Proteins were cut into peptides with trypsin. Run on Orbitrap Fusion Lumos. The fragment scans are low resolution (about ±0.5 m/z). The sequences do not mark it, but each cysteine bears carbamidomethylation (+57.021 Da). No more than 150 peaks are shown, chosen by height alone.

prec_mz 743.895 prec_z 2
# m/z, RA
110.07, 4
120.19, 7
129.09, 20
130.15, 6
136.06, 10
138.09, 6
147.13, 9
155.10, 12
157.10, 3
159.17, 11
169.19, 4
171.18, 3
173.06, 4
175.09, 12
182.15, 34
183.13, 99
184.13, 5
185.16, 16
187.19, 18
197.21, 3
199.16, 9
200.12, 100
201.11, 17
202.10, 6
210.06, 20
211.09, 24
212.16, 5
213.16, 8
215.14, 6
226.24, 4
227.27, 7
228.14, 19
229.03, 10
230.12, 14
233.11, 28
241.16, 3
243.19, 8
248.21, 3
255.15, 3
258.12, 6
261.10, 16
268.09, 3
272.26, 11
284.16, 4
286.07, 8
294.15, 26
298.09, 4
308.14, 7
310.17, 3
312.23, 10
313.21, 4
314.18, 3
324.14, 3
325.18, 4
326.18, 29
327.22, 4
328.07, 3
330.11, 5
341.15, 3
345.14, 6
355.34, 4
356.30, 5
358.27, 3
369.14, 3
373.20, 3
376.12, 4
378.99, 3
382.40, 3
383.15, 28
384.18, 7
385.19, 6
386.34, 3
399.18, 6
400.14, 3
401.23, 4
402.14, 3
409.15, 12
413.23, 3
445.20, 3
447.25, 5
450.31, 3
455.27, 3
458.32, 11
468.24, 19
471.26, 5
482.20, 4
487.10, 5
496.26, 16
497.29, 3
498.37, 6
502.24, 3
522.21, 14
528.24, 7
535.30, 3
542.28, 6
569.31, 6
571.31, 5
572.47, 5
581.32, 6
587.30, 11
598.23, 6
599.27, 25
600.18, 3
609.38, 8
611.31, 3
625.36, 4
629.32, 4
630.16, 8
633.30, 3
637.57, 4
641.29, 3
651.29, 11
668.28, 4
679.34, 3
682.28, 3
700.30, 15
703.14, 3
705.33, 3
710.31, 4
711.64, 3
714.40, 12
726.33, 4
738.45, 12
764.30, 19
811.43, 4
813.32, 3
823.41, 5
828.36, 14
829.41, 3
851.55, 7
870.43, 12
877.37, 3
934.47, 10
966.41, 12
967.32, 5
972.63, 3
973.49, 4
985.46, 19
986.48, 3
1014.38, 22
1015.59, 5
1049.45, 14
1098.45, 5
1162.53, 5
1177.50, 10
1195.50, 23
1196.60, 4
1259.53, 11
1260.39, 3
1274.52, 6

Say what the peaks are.
200.12 (a2+), 294.15 (y2+), 211.09 (b2-NH3+), 129.09 (y1-H2O+), 210.06 (b2-H2O+), 228.14 (b2+), 764.30 (y6+), 1049.45 (y9+), 522.21 (y4+), 409.15 (y3+), 1259.53 (y11+), 651.29 (y5+), 934.47 (y8+), 147.13 (y1+), 308.14 (b3-NH3+), 1162.53 (y10+), 325.18 (b3+), 877.37 (y7+), 535.30 (b5-H2O+), 705.33 (b7-H2O+), 633.30 (y5-H2O+), 1260.39 (y11+ isotope)

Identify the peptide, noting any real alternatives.
1. QVPLDGILELDM(ox)K: very high, 98%

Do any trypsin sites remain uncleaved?
No missed sites.

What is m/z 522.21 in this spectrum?
The peak at m/z 522.21 is y4+: the last 4 residues (LDMK), charge 1+.

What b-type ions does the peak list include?
b2 and b3.